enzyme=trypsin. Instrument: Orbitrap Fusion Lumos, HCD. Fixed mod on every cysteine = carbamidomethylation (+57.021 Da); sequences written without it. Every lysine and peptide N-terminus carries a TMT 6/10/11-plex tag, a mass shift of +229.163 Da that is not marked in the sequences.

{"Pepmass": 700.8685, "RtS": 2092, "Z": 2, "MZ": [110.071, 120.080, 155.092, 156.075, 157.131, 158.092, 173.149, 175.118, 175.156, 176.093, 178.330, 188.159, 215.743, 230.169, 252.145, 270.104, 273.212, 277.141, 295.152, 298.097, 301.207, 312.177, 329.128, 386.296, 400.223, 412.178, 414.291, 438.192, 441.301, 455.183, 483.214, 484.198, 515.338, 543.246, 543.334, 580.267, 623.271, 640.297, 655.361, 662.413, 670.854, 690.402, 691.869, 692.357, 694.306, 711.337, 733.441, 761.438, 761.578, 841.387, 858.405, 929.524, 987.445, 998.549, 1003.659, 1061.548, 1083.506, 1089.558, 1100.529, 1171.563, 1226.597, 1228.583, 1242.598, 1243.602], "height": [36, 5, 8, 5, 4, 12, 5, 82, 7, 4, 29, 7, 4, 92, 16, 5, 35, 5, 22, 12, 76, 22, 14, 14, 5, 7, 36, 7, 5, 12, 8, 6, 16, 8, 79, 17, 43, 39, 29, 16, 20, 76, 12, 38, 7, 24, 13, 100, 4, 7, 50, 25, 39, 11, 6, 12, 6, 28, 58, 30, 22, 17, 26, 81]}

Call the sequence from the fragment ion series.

At charge 2+, a precursor m/z of 700.8685 gives a neutral mass of 1399.722 Da.

y series, read from the C-terminus, starting from water plus a proton (19.018):
y1 175.118: +156.100 = R
y2 312.177: +137.059 = H
y4 543.246: +231.069 = a gap that fits A + C(+57.02) (order open)
y5 640.297: +97.051 = P
y6 711.337: +71.040 = A
y7 858.405: +147.068 = F
y8 987.445: +129.040 = E
y9 1100.529: +113.084 = L/I
What is left from the last y ion to MH+: 300.20 = A with the terminal +229.16

b series | from N-terminus | start H+ (1.007):
b1 301.207: +300.200 = A with the terminal +229.16
b2 414.291: +113.084 = L/I
b3 543.334: +129.043 = E
b4 690.402: +147.068 = F
b5 761.438: +71.036 = A
b7 929.524: +168.086 = a gap that fits A + P (order open)
b8 1089.558: +160.034 = C(+57.02)
Remainder from the last b ion to MH+ minus water: 293.16 = a gap that fits H + R (order open)

Joining the ladders at b 929.524 and y 543.246: 71.03 = A

Peptide: ALEFAPACHR | calculated mass: 1399.723 Da. Caveat: nothing in these steps tells L from I.

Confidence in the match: 99%
Peak assignments:
* 175.12 = y1+
* 312.18 = y2+
* 543.25 = y4+
* 640.30 = y5+
* 711.34 = y6+
* 858.41 = y7+
* 987.45 = y8+
* 1100.53 = y9+
* 301.21 = b1+
* 414.29 = b2+
* 543.33 = b3+
* 690.40 = b4+
* 761.44 = b5+
* 929.52 = b7+
* 1089.56 = b8+
* 158.09 = y1-NH3+
* 295.15 = y2-NH3+
* 455.18 = y3-NH3+
* 623.27 = y5-NH3+
* 694.31 = y6-NH3+
* 1083.51 = y9-NH3+
* 273.21 = a1+
* 386.30 = a2+
* 515.34 = a3+
* 733.44 = a5+
* 691.87 = precursor-H2O++
* 692.36 = precursor-NH3++
* 270.10 = int CH-CO
* 298.10 = int CH
* 329.13 = int PAC
* 110.07 = immonium H
* 120.08 = immonium F
* 230.17 = whole tag